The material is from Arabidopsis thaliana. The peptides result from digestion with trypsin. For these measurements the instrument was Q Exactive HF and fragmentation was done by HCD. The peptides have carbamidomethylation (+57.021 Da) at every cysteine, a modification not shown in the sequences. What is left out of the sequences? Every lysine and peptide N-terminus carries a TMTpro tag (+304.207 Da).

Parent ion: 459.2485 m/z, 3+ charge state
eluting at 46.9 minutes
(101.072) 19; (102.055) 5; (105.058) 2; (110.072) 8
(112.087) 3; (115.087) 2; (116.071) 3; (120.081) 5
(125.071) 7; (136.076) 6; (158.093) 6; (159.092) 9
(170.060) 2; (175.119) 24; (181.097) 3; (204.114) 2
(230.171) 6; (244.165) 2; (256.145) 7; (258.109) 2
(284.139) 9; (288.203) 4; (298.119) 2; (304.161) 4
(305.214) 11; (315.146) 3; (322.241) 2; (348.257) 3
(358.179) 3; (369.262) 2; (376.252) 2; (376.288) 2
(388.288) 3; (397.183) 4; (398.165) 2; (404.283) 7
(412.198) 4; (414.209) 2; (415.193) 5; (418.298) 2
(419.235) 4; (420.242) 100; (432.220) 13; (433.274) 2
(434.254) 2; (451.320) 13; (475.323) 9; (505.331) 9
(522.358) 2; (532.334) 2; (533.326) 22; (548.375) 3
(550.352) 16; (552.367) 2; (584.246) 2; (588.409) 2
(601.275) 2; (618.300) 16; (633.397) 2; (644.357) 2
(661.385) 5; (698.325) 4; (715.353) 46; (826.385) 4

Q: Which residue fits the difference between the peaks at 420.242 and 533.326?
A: That is a gap of 113.084, so it matches leucine or isoleucine (L/I) (residue mass 113.084).

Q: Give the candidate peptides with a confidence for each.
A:
1. DIQPWQER (almost certain, 99%)

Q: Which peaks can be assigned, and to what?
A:
175.12: y1 +R
304.16: y2 +E
432.22: y3 +Q
618.30: y4 +W
715.35: y5 +P
358.18: y5^2
420.24: b1 +D
533.33: b2 +I
661.39: b3 +Q
158.09: y1-17
414.21: y3-18
415.19: y3-17
601.28: y4-17
698.33: y5-17
826.39: y6-17
644.36: b3-17
505.33: a2
256.15: int PW-28
258.11: int QE
284.14: int PW
315.15: int WQ
412.20: int QPW
101.07: Imm-Q
102.06: Imm-E
112.09: Imm-R-17
159.09: Imm-W
305.21: intact tag

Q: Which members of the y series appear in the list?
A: y1, y2, y3, y4 and y5.